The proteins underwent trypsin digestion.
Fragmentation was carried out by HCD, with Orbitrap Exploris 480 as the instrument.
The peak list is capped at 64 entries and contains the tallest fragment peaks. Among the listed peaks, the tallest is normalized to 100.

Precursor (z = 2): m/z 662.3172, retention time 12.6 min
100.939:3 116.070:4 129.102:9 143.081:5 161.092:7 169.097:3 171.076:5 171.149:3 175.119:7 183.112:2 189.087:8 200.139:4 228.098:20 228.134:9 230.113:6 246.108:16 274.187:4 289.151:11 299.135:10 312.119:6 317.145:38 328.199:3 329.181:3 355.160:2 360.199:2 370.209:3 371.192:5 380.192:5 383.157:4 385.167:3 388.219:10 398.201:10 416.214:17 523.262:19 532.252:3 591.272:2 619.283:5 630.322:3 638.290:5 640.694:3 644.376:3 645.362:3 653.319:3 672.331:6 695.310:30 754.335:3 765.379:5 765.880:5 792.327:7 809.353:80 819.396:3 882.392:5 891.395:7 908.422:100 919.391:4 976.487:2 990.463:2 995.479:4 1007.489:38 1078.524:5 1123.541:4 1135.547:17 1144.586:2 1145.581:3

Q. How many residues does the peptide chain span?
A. Its length is 13 residues.

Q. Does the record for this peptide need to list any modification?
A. No, none to report.

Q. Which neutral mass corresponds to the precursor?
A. A neutral mass of 1322.620 Da follows from (m/z − 1.00728) × 2.

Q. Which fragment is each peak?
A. y1 +R (175.119), y3 +NA (360.199), y4 +Y (523.262), y5 +D (638.290), y6 +G (695.310), y7 +N (809.353), y8 +V (908.422), y9 +V (1007.489), y10 +A (1078.524), y11 +G (1135.547), b2 +ST (189.087), b3 +G (246.108), b4 +A (317.145), b5 +V (416.214), y7-17 (792.327), y8-17 (891.395), y9-17 (990.463), b2-18 (171.076), b3-18 (228.098), b4-18 (299.135), b5-18 (398.201), a2 (161.092), a4 (289.151), a5 (388.219), GAV internal (228.134), TGA internal (230.113), TGAV internal (329.181), VVNG internal (370.209)

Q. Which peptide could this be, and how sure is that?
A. STGAVVNGDYNAR
Match confidence: 99%
Alternatives: nothing close

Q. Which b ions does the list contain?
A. b2, b3, b4 and b5.

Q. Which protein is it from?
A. ErfK/YbiS/YcfS/YnhG family protein (Amuc_2111, B2UPP2), residues 138 to 150.